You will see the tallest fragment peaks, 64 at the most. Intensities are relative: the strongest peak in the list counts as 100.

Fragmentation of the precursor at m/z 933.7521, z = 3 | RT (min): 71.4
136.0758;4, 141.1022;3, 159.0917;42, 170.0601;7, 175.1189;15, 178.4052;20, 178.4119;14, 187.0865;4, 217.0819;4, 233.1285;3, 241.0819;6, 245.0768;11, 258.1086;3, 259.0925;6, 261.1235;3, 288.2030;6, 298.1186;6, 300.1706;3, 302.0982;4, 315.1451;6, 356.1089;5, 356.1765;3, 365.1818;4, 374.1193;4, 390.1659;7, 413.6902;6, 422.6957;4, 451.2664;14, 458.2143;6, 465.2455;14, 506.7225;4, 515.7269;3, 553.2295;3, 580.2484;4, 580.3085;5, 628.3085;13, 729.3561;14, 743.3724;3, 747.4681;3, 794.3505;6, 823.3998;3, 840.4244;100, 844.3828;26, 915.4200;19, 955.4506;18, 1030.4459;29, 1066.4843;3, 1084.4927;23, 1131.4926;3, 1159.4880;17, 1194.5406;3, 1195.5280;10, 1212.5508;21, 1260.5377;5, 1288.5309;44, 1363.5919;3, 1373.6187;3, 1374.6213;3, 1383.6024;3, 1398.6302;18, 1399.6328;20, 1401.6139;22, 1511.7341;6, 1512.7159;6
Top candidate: (+304.21)-C(+57.02)YTDADEELWQEDPYEYIR - 0.99
PTMs: a TMTpro tag on the N-terminus and carbamidomethylation on C1
Formula: C118[13C]7H176N26[15N]2O43S
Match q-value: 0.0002
Protein: Importin-7 (IPO7, O95373)
Protein positions: 359-377
Organism: Homo sapiens
Neutral mass: 2798.234 Da
Assigned peaks:
y(6) 840.42
b(8) 1288.53
Imm-W 159.09
b(6) 1030.45
b(4) 844.38
y(8) 1084.49
b(9) 1401.61
y(9) 1212.55
y(10) isotope 1399.63
b(5) 915.42
y(10) 1398.63
y(7) 955.45
b(7) 1159.49
y(1) 175.12
y(3) 451.27
b(3) 729.36
b(1) 465.25
b(2) 628.31
int. DE 245.08
y(9)-NH3 1195.53
int. PYE 390.17
int. EE 259.09
int. WQ 315.15
y(2) 288.20
int. EE-H2O 241.08
a(8) 1260.54
y(4) 580.31
int. DEE-H2O 356.11
Imm-Y 136.08
int. DAD 302.10
int. TD 217.08
int. DEE 374.12
int. PYEY 553.23
a(9) isotope 1374.62
y(9)-H2O 1194.54
int. PY-CO 233.13
b(9)-H2O 1383.60
y(8)-H2O 1066.48
y(5) 743.37
y(6)-NH3 823.40
int. LW 300.17
a(9) 1373.62
int. PY 261.12
int. QE 258.11
a(7) 1131.49

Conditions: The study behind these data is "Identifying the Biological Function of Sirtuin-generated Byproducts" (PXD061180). Sample origin: Homo sapiens. Sample details: strain: HCT116; material: cell lysate; extract: soluble fraction after 48-58 °C heat gradient; multiplexed treatments: water control, O-acetyl-ADP-ribose, ADP-ribose, nicotinamide, NAD, AMP (1 mM each). Proteolytic enzyme: trypsin. Fragmentation was carried out by HCD, with Orbitrap Fusion Lumos as the instrument.